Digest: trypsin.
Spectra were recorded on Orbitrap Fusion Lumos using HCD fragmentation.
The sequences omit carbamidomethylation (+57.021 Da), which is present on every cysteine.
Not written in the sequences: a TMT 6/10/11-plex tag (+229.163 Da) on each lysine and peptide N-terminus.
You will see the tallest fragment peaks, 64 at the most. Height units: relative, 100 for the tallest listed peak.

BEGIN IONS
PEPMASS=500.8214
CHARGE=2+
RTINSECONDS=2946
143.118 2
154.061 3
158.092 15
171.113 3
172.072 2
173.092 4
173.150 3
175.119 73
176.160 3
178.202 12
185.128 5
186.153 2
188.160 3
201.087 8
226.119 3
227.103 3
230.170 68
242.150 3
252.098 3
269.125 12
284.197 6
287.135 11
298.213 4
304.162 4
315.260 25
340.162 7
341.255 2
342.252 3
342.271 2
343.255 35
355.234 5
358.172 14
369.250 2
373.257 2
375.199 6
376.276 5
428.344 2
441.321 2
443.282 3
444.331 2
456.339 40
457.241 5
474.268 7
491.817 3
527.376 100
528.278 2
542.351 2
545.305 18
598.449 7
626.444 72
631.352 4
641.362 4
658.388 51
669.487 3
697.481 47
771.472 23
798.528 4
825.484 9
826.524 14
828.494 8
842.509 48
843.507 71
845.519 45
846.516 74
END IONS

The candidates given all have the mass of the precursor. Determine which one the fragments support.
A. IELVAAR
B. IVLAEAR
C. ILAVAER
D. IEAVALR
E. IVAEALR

The answer is C, ILAVAER. b and y ions matched in the spectrum: 4 for A, 6 for B, 12 for C, 4 for D and 4 for E.

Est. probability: 0.90
Lower-ranked matches: LLAVAER (prob. 0.10)
Explained peaks (first sequence): 175.119: y1, 304.162: y2, 375.199: y3, 474.268: y4, 545.305: y5, 658.388: y6, 343.255: b1, 456.339: b2, 527.376: b3, 626.444: b4, 697.481: b5, 826.524: b6, 158.092: y1-17, 287.135: y2-17, 358.172: y3-17, 457.241: y4-17, 528.278: y5-17, 641.362: y6-17, 315.260: a1, 428.344: a2, 598.449: a4, 669.487: a5, 798.528: a6, 491.817: prec-18^2, 143.118: internal-AV-28, 171.113: internal-AV, 173.092: internal-AE-28, 185.128: internal-LA, 201.087: internal-AE, 242.150: internal-AVA, 284.197: internal-LAV, 355.234: internal-LAVA, 230.170: whole tag